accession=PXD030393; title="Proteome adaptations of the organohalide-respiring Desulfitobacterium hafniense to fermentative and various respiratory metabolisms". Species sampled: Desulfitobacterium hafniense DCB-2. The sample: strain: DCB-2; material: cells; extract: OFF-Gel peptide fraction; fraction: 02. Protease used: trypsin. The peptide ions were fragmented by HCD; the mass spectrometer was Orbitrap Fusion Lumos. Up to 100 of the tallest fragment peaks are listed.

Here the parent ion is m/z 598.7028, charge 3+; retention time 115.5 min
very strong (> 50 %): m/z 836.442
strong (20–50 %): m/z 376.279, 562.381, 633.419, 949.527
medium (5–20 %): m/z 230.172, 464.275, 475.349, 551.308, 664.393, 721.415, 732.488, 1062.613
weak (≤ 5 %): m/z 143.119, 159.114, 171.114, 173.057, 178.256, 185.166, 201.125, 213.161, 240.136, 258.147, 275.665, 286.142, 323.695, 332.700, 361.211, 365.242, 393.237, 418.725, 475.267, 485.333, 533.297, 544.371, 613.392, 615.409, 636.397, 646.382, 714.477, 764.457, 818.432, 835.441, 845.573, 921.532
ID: [TMT6plex]-YASIGDIIVASVK[TMT6plex]
Posterior probability: 0.99
PTMs: a TMT 6/10/11-plex tag on the N-terminus and a TMT 6/10/11-plex tag on K13; Share of listed intensity explained: 96%; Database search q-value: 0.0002; Species: Desulfitobacterium hafniense
What each peak is:
ion	m/z
y1+	376.279
y2+	475.349
y3+	562.381
y4+	633.419
y5+	732.488
y6+	845.573
b1+	393.237
b2+	464.275
b3+	551.308
b4+	664.393
b5+	721.415
b6+	836.442
b7+	949.527
b8+	1062.613
y3-H2O+	544.371
y4-H2O+	615.409
y5-H2O+	714.477
y10-H2O++	613.392
b3-H2O+	533.297
b4-H2O+	646.382
b6-H2O+	818.432
a1+	365.242
a4+	636.397
a7+	921.532
int. IG-CO	143.119
int. IG	171.114
int. GD	173.057
int. IV-CO	185.166
int. SI	201.125
int. IV	213.161
int. SIG-H2O	240.136
int. SIG	258.147
int. IGD	286.142
intact tag	230.172